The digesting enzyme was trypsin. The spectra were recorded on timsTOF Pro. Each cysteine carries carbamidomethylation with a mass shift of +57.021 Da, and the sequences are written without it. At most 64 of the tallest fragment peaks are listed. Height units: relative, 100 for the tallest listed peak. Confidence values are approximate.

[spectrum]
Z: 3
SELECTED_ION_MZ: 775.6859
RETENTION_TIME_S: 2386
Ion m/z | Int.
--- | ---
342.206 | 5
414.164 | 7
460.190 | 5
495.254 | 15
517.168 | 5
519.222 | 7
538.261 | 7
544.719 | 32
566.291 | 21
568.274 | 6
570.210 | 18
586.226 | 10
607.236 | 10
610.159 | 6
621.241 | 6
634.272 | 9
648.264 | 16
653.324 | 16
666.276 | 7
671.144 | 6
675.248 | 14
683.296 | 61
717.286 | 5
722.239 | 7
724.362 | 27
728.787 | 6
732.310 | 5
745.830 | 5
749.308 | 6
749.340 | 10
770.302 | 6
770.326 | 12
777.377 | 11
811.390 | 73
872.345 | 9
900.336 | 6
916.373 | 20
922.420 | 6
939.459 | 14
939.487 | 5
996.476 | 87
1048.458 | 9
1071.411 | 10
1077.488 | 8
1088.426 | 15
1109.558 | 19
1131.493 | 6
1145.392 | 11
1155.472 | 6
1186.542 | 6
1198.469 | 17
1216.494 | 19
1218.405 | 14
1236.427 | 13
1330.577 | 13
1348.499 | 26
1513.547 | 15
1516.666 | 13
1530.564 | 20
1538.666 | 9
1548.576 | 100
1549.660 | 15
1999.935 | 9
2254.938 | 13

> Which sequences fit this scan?
DPNNELSM(ox)NGQLGQSASAGYQK
Chance of being right: 99%
Competing matches: n/a

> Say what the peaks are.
[(495.254, "y4"), (566.291, "y5"), (653.324, "y6"), (724.362, "y7"), (811.390, "y8"), (939.459, "y9"), (996.476, "y10"), (1109.558, "y11"), (570.210, "b5"), (683.296, "b6"), (770.326, "b7"), (1088.426, "b10"), (1216.494, "b11"), (922.420, "y9-NH3"), (1538.666, "y15-NH3"), (1048.458, "y20-NH3(2+)"), (666.276, "b6-NH3"), (900.336, "b8-NH3"), (1071.411, "b10-NH3"), (1198.469, "b11-H2O"), (568.274, "internal PNNEL")]